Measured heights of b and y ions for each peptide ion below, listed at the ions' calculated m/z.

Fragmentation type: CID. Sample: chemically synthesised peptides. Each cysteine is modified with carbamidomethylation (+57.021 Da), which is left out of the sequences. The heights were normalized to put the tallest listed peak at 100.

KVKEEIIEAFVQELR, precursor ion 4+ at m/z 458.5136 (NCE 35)
144.6051; 1 "y2 2+"
175.1190; 3 "y1"
205.4551; 1 "b5 3+"
209.1264; 1 "y3 2+"
228.1707; 3 "b2"
243.1498; 1 "b6 3+"
243.1577; 1 "b4 2+"
273.1557; 13 "y4 2+"
288.2030; 9 "y2"
322.6899; 22 "y5 2+"
323.8587; 1 "b8 3+"
347.5377; 1 "b9 3+"
356.2656; 1 "b3"
364.2211; 1 "b6 2+"
396.5605; 8 "b10 3+"
417.2456; 30 "y3"
420.7631; 4 "b7 2+"
429.5833; 39 "b11 3+"
472.2695; 10 "b12 3+"
485.2844; 2 "b8 2+"
485.3082; 2 "b4"
496.2640; 1 "y8 2+"
520.8030; 22 "b9 2+"
545.3042; 72 "y4"
552.8060; 1 "y9 2+"
552.9784; 1 "b14 3+"
568.3173; 1 "y14 3+"
594.3372; 100 "b10 2+"
609.3481; 1 "y10 2+"
614.3508; 1 "b5"
643.8714; 52 "b11 2+"
644.3726; 52 "y5"
707.9006; 6 "b12 2+"
727.4349; 1 "b6"
738.3907; 1 "y12 2+"
772.4219; 2 "b13 2+"
791.4410; 1 "y6"
802.4381; 1 "y13 2+"
828.9640; 1 "b14 2+"
840.5189; 1 "b7"
862.4781; 1 "y7"
969.5615; 1 "b8"
1040.5986; 1 "b9"
1187.6670; 1 "b10"
1286.7355; 1 "b11"

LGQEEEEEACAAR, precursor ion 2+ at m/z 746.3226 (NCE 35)
246.1561; 9 "y2"
299.1714; 11 "b3"
317.1932; 20 "y3"
403.6767; 1 "y7 2+"
428.2140; 16 "b4"
468.1980; 1 "y8 2+"
477.2238; 69 "y4"
532.7193; 1 "y9 2+"
548.2609; 81 "y5"
557.2566; 18 "b5"
597.2406; 1 "y10 2+"
661.2699; 22 "y11 2+"
677.3035; 70 "y6"
686.2991; 23 "b6"
689.7806; 16 "y12 2+"
806.3461; 84 "y7"
815.3417; 19 "b7"
935.3887; 100 "y8"
944.3843; 25 "b8"
1015.4214; 33 "b9"
1064.4313; 84 "y9"
1175.4521; 29 "b10"
1193.4739; 55 "y10"
1246.4893; 16 "b11"
1317.5264; 22 "b12"
1321.5325; 1 "y11"
1378.5540; 4 "y12"

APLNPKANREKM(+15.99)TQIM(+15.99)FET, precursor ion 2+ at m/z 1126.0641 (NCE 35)
396.1765; 7 "y3"
396.2242; 7 "b4"
493.2769; 1 "b5"
543.2119; 4 "y4"
546.3015; 1 "b10 2+"
580.7700; 1 "y9 2+"
610.3489; 1 "b11 2+"
621.3719; 6 "b6"
645.2913; 1 "y10 2+"
656.2960; 2 "y5"
692.4090; 8 "b7"
723.3418; 2 "y11 2+"
734.3904; 1 "b13 2+"
780.3633; 2 "y12 2+"
784.3546; 4 "y6"
798.4197; 9 "b14 2+"
806.4519; 5 "b8"
815.8818; 1 "y13 2+"
854.9618; 40 "b15 2+"
885.4022; 4 "y7"
928.4557; 43 "y15 2+"
928.4795; 43 "b16 2+"
962.5530; 13 "b9"
985.4772; 31 "y16 2+"
1002.0137; 56 "b17 2+"
1032.4376; 7 "y8"
1042.0192; 14 "y17 2+"
1066.5350; 100 "b18 2+"
1090.5455; 12 "y18 2+"
1091.5956; 33 "b10"
1160.5326; 9 "y9"
1219.6906; 23 "b11"
1289.5752; 3 "y10"
1366.7260; 12 "b12"
1445.6763; 4 "y11"
1467.7737; 3 "b13"
1559.7192; 4 "y12"
1595.8323; 9 "b14"
1630.7563; 6 "y13"
1708.9163; 8 "b15"
1758.8513; 1 "y14"
1855.9041; 5 "y15"
1855.9517; 5 "b16"
1969.9470; 1 "y16"

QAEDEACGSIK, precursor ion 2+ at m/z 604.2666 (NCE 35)
200.1030; 5 "b2"
260.1969; 11 "y2"
318.1627; 1 "y6 2+"
329.1456; 5 "b3"
347.2289; 9 "y3"
404.2504; 54 "y4"
440.1975; 3 "y8 2+"
444.1725; 4 "b4"
504.7188; 9 "y9 2+"
540.2373; 2 "y10 2+"
564.2810; 79 "y5"
573.2151; 5 "b5"
635.3181; 100 "y6"
644.2522; 9 "b6"
764.3607; 34 "y7"
804.2828; 3 "b7"
861.3043; 5 "b8"
879.3876; 43 "y8"
948.3364; 2 "b9"
1008.4302; 27 "y9"
1061.4204; 3 "b10"
1079.4674; 3 "y10"

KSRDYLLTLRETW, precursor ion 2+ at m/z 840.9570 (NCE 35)
306.1448; 3 "y2"
372.2354; 14 "b3"
382.2085; 2 "b6 2+"
403.2138; 1 "y6 2+"
435.1874; 1 "y3"
438.7505; 1 "b7 2+"
487.2623; 43 "b4"
489.2744; 3 "b8 2+"
516.2979; 1 "y8 2+"
545.8164; 4 "b9 2+"
591.2885; 8 "y4"
623.8669; 33 "b10 2+"
650.3256; 6 "b5"
655.3430; 1 "y10 2+"
688.3882; 29 "b11 2+"
704.3726; 11 "y5"
733.3936; 26 "y11 2+"
738.9121; 51 "b12 2+"
763.4097; 11 "b6"
776.9095; 36 "y12 2+"
805.4203; 23 "y6"
876.4938; 17 "b7"
918.5043; 19 "y7"
977.5414; 7 "b8"
1031.5884; 18 "y8"
1090.6255; 12 "b9"
1194.6517; 100 "y9"
1246.7267; 1 "b10"
1309.6787; 35 "y10"
1375.7692; 1 "b11"
1465.7798; 1 "y11"
1476.8169; 1 "b12"
1552.8118; 1 "y12"

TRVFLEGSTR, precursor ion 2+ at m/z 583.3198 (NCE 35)
175.1190; 11 "y1"
258.1561; 14 "b2"
275.1350; 1 "y5 2+"
276.1666; 4 "y2"
309.1921; 1 "b5 2+"
357.2245; 8 "b3"
363.1987; 3 "y3"
402.2242; 5 "b7 2+"
405.2112; 1 "y7 2+"
420.2201; 98 "y4"
445.7402; 2 "b8 2+"
454.7455; 2 "y8 2+"
504.2929; 16 "b4"
532.7960; 14 "y9 2+"
549.2627; 20 "y5"
617.3770; 19 "b5"
662.3468; 24 "y6"
746.4196; 100 "b6"
803.4410; 18 "b7"
809.4152; 44 "y7"
890.4730; 15 "b8"
908.4836; 73 "y8"
991.5208; 22 "b9"
1064.5847; 1 "y9"

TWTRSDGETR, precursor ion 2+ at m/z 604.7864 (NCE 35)
175.1190; 5 "y1"
276.1666; 52 "y2"
288.1343; 9 "b2"
289.1324; 1 "y5 2+"
374.1747; 1 "b6 2+"
389.1819; 2 "b3"
410.6990; 3 "y7 2+"
461.2229; 4 "y8 2+"
462.2307; 100 "y4"
467.2067; 1 "b8 2+"
517.7305; 7 "b9 2+"
545.2831; 11 "b4"
554.2625; 5 "y9 2+"
577.2576; 18 "y5"
632.3151; 5 "b5"
664.2897; 16 "y6"
747.3420; 98 "b6"
804.3635; 6 "b7"
921.4385; 2 "y8"
933.4061; 72 "b8"
1034.4537; 17 "b9"

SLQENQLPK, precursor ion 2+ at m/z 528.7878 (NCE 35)
147.1128; 1 "y1"
201.1234; 11 "b2"
243.1577; 1 "y4 2+"
244.1656; 46 "y2"
300.1792; 1 "y5 2+"
329.1819; 5 "b3"
357.2496; 16 "y3"
428.7298; 100 "y7 2+"
458.2245; 6 "b4"
485.2718; 8 "y8 2+"
485.3082; 8 "y4"
572.2675; 2 "b5"
599.3511; 14 "y5"
700.3260; 7 "b6"
728.3937; 37 "y6"
813.4101; 35 "b7"
856.4523; 35 "y7"
910.4629; 2 "b8"

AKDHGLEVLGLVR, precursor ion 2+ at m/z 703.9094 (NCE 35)
200.1394; 1 "b2"
274.1874; 5 "y2"
315.1663; 6 "b3"
376.1903; 1 "b7 2+"
387.2714; 4 "y3"
393.2476; 1 "y7 2+"
444.2929; 24 "y4"
452.2252; 21 "b4"
478.3004; 1 "y9 2+"
482.2665; 1 "b9 2+"
509.2467; 7 "b5"
546.8298; 91 "y10 2+"
557.3770; 23 "y5"
567.3193; 4 "b11 2+"
604.3433; 55 "y11 2+"
622.3307; 17 "b6"
656.4454; 31 "y6"
668.3908; 21 "y12 2+"
751.3734; 11 "b7"
785.4880; 42 "y7"
850.4418; 11 "b8"
898.5720; 28 "y8"
955.5935; 100 "y9"
963.5258; 16 "b9"
1020.5472; 4 "b10"
1092.6523; 45 "y10"
1133.6313; 8 "b11"
1207.6793; 20 "y11"
1232.6997; 12 "b12"

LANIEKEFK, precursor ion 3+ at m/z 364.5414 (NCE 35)
147.1128; 1 "y1"
185.1284; 6 "b2"
212.1155; 1 "y3 2+"
276.1630; 2 "y4 2+"
294.1812; 10 "y2"
299.1714; 1 "b3"
335.2001; 1 "b6 2+"
340.6843; 1 "y5 2+"
397.2263; 2 "y6 2+"
399.7214; 3 "b7 2+"
412.2554; 1 "b4"
423.2238; 1 "y3"
454.2478; 28 "y7 2+"
473.2556; 1 "b8 2+"
489.7664; 100 "y8 2+"
541.2980; 1 "b5"
551.3188; 1 "y4"
669.3930; 1 "b6"
680.3614; 2 "y5"
793.4454; 1 "y6"
798.4356; 1 "b7"

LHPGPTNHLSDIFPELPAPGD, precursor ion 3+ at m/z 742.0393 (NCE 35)
251.1503; 1 "b2"
288.1190; 36 "y3"
359.1561; 1 "y4"
359.1876; 1 "b7 2+"
456.2089; 20 "y5"
484.2591; 1 "b9 2+"
527.7751; 1 "b10 2+"
569.2930; 3 "y6"
585.2885; 1 "b11 2+"
641.8306; 6 "b12 2+"
698.3356; 2 "y7"
715.3647; 27 "b13 2+"
717.3679; 1 "b7"
763.8912; 1 "b14 2+"
795.3883; 10 "y8"
828.4125; 10 "b15 2+"
854.4268; 1 "b8"
861.9203; 1 "y16 2+"
884.9545; 100 "b16 2+"
910.4467; 1 "y17 2+"
933.4809; 5 "b17 2+"
938.9574; 1 "y18 2+"
942.4567; 2 "y9"
967.5108; 1 "b9"
1046.0365; 1 "b20 2+"
1055.5408; 1 "y10"
1169.5698; 1 "b11"
1170.5677; 1 "y11"
1257.5997; 1 "y12"
1282.6538; 1 "b12"
1370.6838; 1 "y13"
1429.7223; 2 "b13"

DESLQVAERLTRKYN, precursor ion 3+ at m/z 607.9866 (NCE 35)
245.0768; 7 "b2"
296.1241; 1 "y2"
332.1089; 3 "b3"
341.1876; 1 "y5 2+"
424.2191; 1 "y3"
445.1929; 1 "b4"
475.7802; 5 "y7 2+"
514.7540; 1 "b9 2+"
540.3015; 5 "y8 2+"
571.2960; 2 "b10 2+"
573.2515; 4 "b5"
575.8200; 16 "y9 2+"
580.3202; 6 "y4"
625.3542; 19 "y10 2+"
672.3199; 2 "b6"
681.3679; 8 "y5"
689.3835; 38 "y11 2+"
699.8704; 1 "b12 2+"
743.3570; 1 "b7"
745.9255; 22 "y12 2+"
763.9179; 6 "b13 2+"
789.4415; 100 "y13 2+"
794.4519; 1 "y6"
845.4496; 3 "b14 2+"
872.3996; 1 "b8"
950.5530; 1 "y7"
1028.5007; 2 "b9"
1079.5956; 1 "y8"
1141.5848; 1 "b10"

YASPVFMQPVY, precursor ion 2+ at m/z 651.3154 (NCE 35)
235.1077; 5 "b2"
281.1496; 9 "y2"
322.1397; 17 "b3"
378.2024; 69 "y3"
419.1925; 1 "b4"
506.2609; 94 "y4"
518.2609; 66 "b5"
637.3014; 64 "y5"
665.3293; 38 "b6"
784.3698; 62 "y6"
796.3698; 97 "b7"
883.4382; 1 "y7"
924.4284; 100 "b8"
980.4910; 32 "y8"
1021.4811; 3 "b9"
1067.5231; 1 "y9"
1120.5496; 69 "b10"
1138.5602; 1 "y10"